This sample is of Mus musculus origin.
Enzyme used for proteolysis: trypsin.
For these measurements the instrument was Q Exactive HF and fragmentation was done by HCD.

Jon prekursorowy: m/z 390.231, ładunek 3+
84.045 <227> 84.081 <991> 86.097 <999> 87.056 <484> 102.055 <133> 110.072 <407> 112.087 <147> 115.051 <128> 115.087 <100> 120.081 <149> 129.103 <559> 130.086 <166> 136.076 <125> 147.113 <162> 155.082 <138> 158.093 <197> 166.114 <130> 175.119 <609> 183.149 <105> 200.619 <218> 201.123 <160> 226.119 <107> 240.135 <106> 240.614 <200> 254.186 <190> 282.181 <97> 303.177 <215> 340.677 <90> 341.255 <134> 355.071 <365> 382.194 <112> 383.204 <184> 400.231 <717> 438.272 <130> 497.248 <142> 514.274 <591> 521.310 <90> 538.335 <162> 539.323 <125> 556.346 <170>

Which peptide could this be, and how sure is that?
KLVNTVNPGAR (99%)

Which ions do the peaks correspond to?
84.081: imm(K-NH3); 86.097: imm(L/I); 87.056: imm(N); 112.087: imm(R-NH3); 155.082: internal PG; 158.093: y1-NH3; 175.119: y1; 200.619: y4(2+); 201.123: internal TV; 226.119: internal PGA; 303.177: y3; 341.255: b3; 383.204: y4-NH3; 400.231: y4; 438.272: b4-NH3; 497.248: y5-NH3; 514.274: y5; 538.335: b5-H2O; 539.323: b5-NH3; 556.346: b5

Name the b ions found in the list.
b3 and b5.

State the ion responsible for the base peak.
At m/z 86.097 the ion is imm(L/I), which denotes the immonium ion of leucine or isoleucine.

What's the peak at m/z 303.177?
At m/z 303.177: y3, corresponding to the last 3 residues (GAR), charge 1+.